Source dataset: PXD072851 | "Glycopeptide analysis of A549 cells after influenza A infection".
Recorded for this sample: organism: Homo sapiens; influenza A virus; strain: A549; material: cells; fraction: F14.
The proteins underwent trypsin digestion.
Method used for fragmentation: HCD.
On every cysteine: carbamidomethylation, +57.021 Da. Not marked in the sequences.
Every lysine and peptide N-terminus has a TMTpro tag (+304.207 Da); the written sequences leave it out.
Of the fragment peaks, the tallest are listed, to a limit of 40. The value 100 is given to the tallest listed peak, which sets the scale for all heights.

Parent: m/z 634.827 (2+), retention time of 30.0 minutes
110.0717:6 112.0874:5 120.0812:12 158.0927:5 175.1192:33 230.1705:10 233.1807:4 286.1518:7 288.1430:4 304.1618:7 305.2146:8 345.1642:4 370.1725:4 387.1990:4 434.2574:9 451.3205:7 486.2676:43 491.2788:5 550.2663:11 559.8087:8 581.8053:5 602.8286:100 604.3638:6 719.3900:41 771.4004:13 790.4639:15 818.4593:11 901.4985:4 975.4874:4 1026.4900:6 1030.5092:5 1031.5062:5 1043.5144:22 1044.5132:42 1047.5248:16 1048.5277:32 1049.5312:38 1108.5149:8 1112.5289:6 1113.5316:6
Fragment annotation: parent-CH4SO++ at 602.8286 | y4-CH4SO at 486.2676 | b4 at 719.3900 | y1 at 175.1192 | a5 at 790.4639 | y7-CH4SO at 771.4004 | b5 at 818.4593 | y4 at 550.2663 | b1 at 434.2574 | whole tag at 305.2146 | y2-H2O at 286.1518 | y2 at 304.1618 | b3 at 604.3638 | imm R-NH3 at 112.0874 | b2 at 491.2788 | y1-NH3 at 158.0927 | y3-CH4SO at 387.1990 | b6-CH4SO at 901.4985
Call: EGLDVM(ox)ER
Estimated confidence: very high
Runners-up: none found
Mods: oxidation on M6
Calculated monoisotopic mass: 1267.6403 Da
Share of listed intensity explained: 56%
Cleavages seen: 7 of 7
From protein: E3 ubiquitin-protein ligase MARCHF5 (MARCHF5, Q9NX47)
Protein's organism: Homo sapiens
Precursor neutral mass: 1267.639 Da